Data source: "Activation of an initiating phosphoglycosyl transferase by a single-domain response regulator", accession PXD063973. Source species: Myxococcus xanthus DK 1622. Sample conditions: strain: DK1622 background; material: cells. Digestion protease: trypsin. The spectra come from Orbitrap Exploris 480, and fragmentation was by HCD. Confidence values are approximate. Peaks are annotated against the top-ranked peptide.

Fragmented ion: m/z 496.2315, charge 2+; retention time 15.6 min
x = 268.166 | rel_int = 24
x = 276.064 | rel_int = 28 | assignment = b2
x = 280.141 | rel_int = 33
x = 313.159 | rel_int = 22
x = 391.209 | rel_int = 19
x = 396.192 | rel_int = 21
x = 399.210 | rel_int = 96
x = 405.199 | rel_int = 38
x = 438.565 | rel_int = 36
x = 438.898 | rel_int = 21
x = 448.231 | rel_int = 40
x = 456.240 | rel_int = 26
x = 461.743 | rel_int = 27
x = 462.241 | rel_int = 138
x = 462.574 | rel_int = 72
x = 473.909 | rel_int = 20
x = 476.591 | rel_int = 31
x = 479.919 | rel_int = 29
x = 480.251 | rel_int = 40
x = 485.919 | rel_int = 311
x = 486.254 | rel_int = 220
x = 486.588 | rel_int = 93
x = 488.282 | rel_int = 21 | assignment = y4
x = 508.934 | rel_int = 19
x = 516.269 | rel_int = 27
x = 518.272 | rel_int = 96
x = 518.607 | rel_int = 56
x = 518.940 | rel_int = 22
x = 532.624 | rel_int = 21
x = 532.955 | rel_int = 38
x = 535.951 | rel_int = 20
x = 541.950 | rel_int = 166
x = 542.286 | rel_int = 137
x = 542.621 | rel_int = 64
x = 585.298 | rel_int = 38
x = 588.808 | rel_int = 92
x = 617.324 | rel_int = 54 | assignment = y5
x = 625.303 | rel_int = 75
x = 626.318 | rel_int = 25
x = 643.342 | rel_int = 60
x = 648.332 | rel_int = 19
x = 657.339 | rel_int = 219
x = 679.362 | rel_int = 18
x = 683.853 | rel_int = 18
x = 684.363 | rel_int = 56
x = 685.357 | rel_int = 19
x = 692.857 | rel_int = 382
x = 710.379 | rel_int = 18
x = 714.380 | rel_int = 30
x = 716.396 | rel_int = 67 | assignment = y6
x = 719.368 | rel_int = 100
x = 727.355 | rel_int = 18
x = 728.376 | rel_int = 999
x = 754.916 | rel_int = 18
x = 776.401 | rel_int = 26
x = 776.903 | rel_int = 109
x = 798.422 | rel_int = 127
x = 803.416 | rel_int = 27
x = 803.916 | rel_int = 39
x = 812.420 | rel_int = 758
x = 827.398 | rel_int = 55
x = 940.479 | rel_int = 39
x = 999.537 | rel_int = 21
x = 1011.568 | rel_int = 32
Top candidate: DC(+57.02)VEAELR
Confidence: 0.90
Alternative assignments: none found
Modified residues: carbamidomethylation on C2; Monoisotopic mass: 990.4440 Da; Bonds covered: 3 of 7; Source protein: MJ0042 family finger-like domain protein (MXAN_5723, Q1D0G2); Location: 499-506; Protein's organism: Myxococcus xanthus; Observed mass: 990.448 Da